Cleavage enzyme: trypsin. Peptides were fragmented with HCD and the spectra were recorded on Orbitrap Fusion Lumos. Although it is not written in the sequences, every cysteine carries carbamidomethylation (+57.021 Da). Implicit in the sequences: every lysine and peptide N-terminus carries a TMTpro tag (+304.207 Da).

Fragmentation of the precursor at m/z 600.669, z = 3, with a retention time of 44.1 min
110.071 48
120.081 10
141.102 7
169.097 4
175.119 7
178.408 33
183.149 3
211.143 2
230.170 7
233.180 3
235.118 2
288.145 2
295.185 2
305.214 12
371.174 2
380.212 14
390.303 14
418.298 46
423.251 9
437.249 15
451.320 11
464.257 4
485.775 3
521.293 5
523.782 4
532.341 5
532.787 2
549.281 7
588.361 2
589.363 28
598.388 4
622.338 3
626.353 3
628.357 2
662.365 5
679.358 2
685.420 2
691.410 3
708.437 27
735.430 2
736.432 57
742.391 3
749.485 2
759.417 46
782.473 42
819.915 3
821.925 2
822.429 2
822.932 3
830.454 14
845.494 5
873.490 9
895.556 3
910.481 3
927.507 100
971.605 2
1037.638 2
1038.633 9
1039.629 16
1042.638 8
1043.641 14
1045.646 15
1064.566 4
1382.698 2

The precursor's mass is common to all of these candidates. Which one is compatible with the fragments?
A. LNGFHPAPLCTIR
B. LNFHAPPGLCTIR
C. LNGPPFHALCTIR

Selected: A, LNGFHPAPLCTIR. A count of matched b and y ions gives 19 for A, 7 for B and 8 for C.

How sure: near certain, 99%
Ion assignments: 927.51 (y8) | 736.43 (b4) | 110.07 (imm. H) | 759.42 (y6) | 418.30 (b1) | 589.36 (b3) | 708.44 (a4) | 437.25 (b5²⁺) | 830.45 (y7) | 380.21 (y6²⁺) | 390.30 (a1) | 305.21 (tag ion) | 120.08 (imm. F) | 873.49 (b5) | 175.12 (y1) | 549.28 (y4) | 141.10 (int PA-CO) | 521.29 (b7²⁺) | 845.49 (a5) | 532.34 (b2) | 662.37 (y5) | 1064.57 (y9) | 169.10 (int PA) | 523.78 (y9-H2O²⁺) | 464.26 (y8²⁺) | 910.48 (y8-NH3) | 183.15 (int PL-CO) | 742.39 (y6-NH3) | 485.78 (b6²⁺) | 235.12 (int HP) | 371.17 (int PLC) | 211.14 (int PL) | 532.79 (y9²⁺) | 1382.70 (y12)